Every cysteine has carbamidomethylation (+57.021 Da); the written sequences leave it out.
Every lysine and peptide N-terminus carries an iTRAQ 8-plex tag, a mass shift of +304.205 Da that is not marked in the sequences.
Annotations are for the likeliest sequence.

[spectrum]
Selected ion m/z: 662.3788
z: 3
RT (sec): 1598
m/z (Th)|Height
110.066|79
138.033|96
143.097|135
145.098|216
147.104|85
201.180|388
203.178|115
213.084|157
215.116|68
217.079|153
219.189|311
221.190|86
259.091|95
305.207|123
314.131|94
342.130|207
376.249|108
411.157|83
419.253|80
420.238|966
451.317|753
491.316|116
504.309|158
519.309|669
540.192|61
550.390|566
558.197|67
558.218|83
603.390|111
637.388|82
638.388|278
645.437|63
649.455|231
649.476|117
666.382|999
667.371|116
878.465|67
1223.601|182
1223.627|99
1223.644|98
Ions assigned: b3 = 666.38, b1 = 420.24, y1 = 451.32, b2 = 519.31, y2 = 550.39, a3 = 638.39, y3 = 649.46, int(PN[Deamidated]E) = 342.13, a2 = 491.32, b5 = 878.47
Rank 1: DVFPN[Deamidated]ESEIVVK
Conf.: 90%
Other candidates: DVFPNESEIVVK via the M+1 peak (prob. 5%)
Theoretical neutral mass: 1984.0978 Da
Precursor error: +8.4 ppm
Matched intensity: 57%
Bonds covered: 7 of 11
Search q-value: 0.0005
Precursor neutral mass: 1984.115 Da
Order taken from the database: P4-N5, E6-I9

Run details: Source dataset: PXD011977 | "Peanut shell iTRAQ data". Source species: Arachis hypogaea. Enzyme used for proteolysis: trypsin. The spectra were recorded on TripleTOF 5600.